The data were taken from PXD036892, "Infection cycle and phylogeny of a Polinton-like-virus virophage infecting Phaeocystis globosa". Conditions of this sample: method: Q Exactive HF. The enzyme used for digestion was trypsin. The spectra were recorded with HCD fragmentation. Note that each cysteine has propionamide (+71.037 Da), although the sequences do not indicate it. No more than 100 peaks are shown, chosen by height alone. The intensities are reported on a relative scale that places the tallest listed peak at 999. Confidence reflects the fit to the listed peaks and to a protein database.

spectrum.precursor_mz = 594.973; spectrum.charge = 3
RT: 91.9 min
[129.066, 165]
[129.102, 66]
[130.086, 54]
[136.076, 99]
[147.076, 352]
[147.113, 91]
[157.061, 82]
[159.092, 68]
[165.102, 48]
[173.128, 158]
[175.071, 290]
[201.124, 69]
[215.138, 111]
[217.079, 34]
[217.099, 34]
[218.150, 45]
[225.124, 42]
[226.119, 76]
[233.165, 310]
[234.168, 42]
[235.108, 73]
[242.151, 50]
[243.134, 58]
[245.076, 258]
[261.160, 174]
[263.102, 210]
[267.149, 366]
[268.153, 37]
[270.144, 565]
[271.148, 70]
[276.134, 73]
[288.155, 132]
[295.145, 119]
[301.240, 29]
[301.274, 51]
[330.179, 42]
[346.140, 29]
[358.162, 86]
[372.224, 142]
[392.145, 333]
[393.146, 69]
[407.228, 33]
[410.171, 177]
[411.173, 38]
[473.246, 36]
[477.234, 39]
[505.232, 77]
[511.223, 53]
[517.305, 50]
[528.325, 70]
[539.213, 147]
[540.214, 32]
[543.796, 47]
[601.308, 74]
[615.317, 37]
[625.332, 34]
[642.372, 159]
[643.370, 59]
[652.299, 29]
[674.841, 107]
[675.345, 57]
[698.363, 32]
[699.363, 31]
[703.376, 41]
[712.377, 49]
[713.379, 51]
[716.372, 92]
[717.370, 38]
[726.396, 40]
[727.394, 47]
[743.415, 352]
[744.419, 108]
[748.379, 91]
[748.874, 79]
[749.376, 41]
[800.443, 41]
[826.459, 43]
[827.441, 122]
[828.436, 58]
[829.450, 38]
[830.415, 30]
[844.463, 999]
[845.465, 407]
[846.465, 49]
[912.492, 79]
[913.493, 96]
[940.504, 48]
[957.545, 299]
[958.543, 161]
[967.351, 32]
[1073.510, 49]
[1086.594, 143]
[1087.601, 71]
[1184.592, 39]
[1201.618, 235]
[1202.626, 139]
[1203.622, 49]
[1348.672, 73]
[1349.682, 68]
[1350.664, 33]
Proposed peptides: {"SSLFFDEITTNRPQK": "99%"}
Modifications: none
Chemical formula: C79H123N21O26
Theoretical neutral mass: 1781.8948 Da
Intensity explained: 83%
Backbone bonds with an ion: 12 of 14
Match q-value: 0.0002
Neutral mass: 1781.897 Da
Order not shown by the fragments: P13-Q14
Ion assignments: y1-H2O (129.102); y1-NH3 (130.086); a2 (147.076); y1 (147.113); b2-H2O (157.061); internal SL-CO (173.128); b2 (175.071); internal SL (201.124); internal IT (215.138); internal EI-H2O (225.124); internal PQ (226.119); internal LF-CO (233.165); internal LF-CO isotope (234.168); internal FD-CO (235.108); internal EI (243.134); internal DE (245.076); internal LF (261.160); internal FD (263.102); internal FF-CO (267.149); internal FF-CO isotope (268.153); b3-H2O (270.144); internal NR (271.148); b3 (288.155); internal FF (295.145); internal DEI (358.162); y3 (372.224); internal FDE (392.145); internal FDE isotope (393.146); internal FFD (410.171); internal FFD isotope (411.173); internal TTNR (473.246); internal FDEI (505.232); y4 (528.325); internal FFDE (539.213); internal FFDE isotope (540.214); y9^2+ (543.796); y10^2+ (601.308); y5 (642.372); y5 isotope (643.370); y11^2+ (674.841); y11^2+ isotope (675.345); y6-NH3 (726.396); y6 (743.415); y6 isotope (744.419); y12^2+ (748.379); y12^2+ isotope (748.874); y12^2+ 2nd isotope (749.376); y7-H2O (826.459); y7-NH3 (827.441); y7 (844.463); y7 isotope (845.465); y7 2nd isotope (846.465); y8 (957.545); y8 isotope (958.543); y9 (1086.594); y9 isotope (1087.601); y10-NH3 (1184.592); y10 (1201.618); y10 isotope (1202.626); y10 2nd isotope (1203.622); y11 (1348.672); y11 isotope (1349.682)